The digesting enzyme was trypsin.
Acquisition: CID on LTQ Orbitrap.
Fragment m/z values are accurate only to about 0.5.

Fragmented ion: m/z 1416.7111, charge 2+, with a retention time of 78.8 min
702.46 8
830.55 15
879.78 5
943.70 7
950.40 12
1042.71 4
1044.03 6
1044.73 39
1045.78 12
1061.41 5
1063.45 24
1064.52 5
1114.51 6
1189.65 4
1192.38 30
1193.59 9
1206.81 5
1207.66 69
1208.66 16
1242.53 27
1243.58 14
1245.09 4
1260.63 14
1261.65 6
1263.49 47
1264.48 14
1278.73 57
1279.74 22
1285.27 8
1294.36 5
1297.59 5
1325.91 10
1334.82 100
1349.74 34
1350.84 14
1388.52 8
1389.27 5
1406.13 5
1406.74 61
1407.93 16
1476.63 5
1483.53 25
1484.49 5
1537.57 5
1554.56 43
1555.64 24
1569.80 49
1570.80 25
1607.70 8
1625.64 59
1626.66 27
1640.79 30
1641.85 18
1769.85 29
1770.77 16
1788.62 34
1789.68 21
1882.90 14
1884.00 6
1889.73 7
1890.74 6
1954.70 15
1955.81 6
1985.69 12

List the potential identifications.
FGEMEVWALEAYGAAYTLQELLTVK (prob. 0.95)

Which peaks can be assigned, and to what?
- 702.46: y6
- 830.55: y7
- 943.70: y8
- 950.40: b8
- 1044.73: y9
- 1045.78: y9 13C
- 1063.45: b9
- 1064.52: b9 13C
- 1189.65: y10-H2O
- 1192.38: b10
- 1207.66: y10
- 1208.66: y10 13C
- 1260.63: y11-H2O
- 1263.49: b11
- 1264.48: b11 13C
- 1278.73: y11
- 1279.74: y11 13C
- 1349.74: y12
- 1350.84: y12 13C
- 1406.74: y13
- 1483.53: b13
- 1484.49: b13 13C
- 1537.57: b14-NH3
- 1554.56: b14
- 1555.64: b14 13C
- 1569.80: y14
- 1570.80: y14 13C
- 1607.70: b15-H2O
- 1625.64: b15
- 1626.66: b15 13C
- 1640.79: y15
- 1641.85: y15 13C
- 1769.85: y16
- 1770.77: y16 13C
- 1788.62: b16
- 1789.68: b16 13C
- 1882.90: y17
- 1884.00: y17 13C
- 1889.73: b17
- 1890.74: b17 13C